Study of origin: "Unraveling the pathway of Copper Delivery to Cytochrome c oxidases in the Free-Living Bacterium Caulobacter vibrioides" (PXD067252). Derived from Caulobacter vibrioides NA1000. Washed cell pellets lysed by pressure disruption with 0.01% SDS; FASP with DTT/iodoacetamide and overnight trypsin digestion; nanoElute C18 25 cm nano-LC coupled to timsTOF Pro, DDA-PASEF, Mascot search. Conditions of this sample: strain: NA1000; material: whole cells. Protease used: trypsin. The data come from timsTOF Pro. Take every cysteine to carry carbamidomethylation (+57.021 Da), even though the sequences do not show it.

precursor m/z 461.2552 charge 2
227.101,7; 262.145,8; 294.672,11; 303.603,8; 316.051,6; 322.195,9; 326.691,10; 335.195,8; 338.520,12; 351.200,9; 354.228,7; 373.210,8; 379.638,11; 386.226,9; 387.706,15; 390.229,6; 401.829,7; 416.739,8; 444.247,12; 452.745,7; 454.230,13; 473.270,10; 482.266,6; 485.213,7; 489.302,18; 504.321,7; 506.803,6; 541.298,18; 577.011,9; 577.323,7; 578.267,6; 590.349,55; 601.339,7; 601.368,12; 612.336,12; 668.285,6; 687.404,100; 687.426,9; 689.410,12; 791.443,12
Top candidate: YAPTVKDK
Confidence: 98%
Alternatives: none close
Modified residues: none
Molecular formula: C42H68N10O13
Theoretical neutral mass: 920.4967 Da
Error: -1.0 ppm
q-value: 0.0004
Protein match: Cell division protein DipM (dipM, A0A0H3C9Q9)
Residues: 590-597
Taxon: Caulobacter vibrioides
Observed mass: 920.496 Da
Residues the ladder does not order: Y1-A2, K6-K8
Assignments: 335.20 -> y_6-H2O++; 373.21 -> y_3-NH3+; 390.23 -> y_3+; 444.25 -> internal TVKD; 452.75 -> precursor-NH3++; 489.30 -> y_4+; 541.30 -> internal PTVKD; 590.35 -> y_5+; 687.40 -> y_6+